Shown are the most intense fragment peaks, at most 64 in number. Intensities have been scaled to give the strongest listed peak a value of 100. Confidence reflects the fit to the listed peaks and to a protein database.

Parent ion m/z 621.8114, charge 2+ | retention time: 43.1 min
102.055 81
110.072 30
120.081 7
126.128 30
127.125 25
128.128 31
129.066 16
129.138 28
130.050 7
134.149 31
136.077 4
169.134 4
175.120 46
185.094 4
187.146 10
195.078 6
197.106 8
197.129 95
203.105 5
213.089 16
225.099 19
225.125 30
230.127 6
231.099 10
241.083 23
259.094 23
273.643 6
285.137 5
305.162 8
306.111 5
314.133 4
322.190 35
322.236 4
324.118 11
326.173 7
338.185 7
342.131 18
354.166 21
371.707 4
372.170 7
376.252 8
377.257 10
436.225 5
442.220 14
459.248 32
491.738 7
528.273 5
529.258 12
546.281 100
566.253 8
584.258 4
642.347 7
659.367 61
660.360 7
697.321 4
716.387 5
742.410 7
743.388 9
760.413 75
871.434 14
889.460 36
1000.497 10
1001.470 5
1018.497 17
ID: Q[Ammonia-loss]IEETLSHFR
ID confidence: likely
Other contenders: none found
Observed mass: 1241.608 Da
Marked peaks: {"immonium E": 102.06, "immonium H": 110.07, "immonium F": 120.08, "y1": 175.12, "int SH-CO": 197.11, "a2": 197.13, "int ET-CO": 203.11, "int ET-H2O": 213.09, "int SH": 225.10, "b2": 225.13, "int ET": 231.10, "int EE-H2O": 241.08, "int EE": 259.09, "int HF": 285.14, "y2-NH3": 305.16, "y2": 322.19, "a3": 326.17, "int LSH": 338.19, "b3": 354.17, "y6-H2O++": 371.71, "int SHF": 372.17, "y7-H2O++": 436.23, "y3-NH3": 442.22, "y3": 459.25, "y4-H2O": 528.27, "y4-NH3": 529.26, "y4": 546.28, "b5-H2O": 566.25, "b5": 584.26, "y5-NH3": 642.35, "y5": 659.37, "y6-H2O": 742.41, "y6-NH3": 743.39, "y6": 760.41, "y7-H2O": 871.43, "y7": 889.46, "y8-H2O": 1000.50, "y8-NH3": 1001.47, "y8": 1018.50}

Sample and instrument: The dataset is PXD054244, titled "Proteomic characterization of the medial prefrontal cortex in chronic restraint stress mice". Species of origin: Mus musculus. Sample details: material: medial prefrontal cortex. The proteins had been digested by trypsin. The spectra were recorded on Orbitrap Fusion Lumos.